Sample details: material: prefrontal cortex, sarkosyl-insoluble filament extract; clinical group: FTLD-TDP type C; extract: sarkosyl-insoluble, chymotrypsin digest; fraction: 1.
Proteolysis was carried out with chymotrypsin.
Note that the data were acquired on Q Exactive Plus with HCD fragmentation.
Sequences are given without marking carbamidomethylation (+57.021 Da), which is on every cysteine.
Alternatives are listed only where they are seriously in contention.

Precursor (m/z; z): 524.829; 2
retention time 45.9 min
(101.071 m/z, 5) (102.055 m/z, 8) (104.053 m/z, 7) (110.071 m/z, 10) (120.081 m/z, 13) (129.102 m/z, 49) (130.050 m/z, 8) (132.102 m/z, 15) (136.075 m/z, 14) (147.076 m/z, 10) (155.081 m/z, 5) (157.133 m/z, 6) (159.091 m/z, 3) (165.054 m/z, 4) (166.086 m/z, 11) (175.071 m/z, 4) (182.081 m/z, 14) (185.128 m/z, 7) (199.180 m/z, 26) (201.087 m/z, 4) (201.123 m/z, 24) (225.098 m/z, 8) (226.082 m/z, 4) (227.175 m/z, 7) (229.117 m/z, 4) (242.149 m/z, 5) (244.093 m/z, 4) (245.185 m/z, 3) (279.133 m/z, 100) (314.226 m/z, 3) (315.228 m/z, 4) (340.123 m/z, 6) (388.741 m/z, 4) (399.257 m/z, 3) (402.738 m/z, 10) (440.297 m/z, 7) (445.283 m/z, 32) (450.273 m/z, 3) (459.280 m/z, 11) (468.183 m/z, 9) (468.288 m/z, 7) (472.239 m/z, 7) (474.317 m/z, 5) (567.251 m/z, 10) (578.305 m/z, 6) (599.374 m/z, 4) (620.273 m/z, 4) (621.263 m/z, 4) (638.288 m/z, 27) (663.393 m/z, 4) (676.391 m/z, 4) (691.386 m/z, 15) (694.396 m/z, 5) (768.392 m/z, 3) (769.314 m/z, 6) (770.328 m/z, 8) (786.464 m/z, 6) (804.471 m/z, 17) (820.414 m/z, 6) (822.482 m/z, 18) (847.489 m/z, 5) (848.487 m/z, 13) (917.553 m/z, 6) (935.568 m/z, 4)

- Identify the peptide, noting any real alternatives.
  - ILKHTGPGIL (0.98)

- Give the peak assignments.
  199.180,a2
822.482,y8
804.471,b8
132.102,y1
459.280,b9^2+
402.738,b8^2+
110.071,immonium H
227.175,b2
468.288,y9^2+
917.553,b9
786.464,b8-H2O
694.396,y7
474.317,b4-H2O
935.568,y9
450.273,b9-H2O^2+
399.257,y4
245.185,y2

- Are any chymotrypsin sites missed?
  No cut occurred after L2, so the count is 1.

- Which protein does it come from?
  Peptidyl-prolyl cis-trans isomerase A (PPIA, P62937), residues 89 to 98 (other genes whose proteins hold it: 1).

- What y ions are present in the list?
  y1, y2, y4, y7, y8 and y9.

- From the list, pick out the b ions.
  b2, b8 and b9.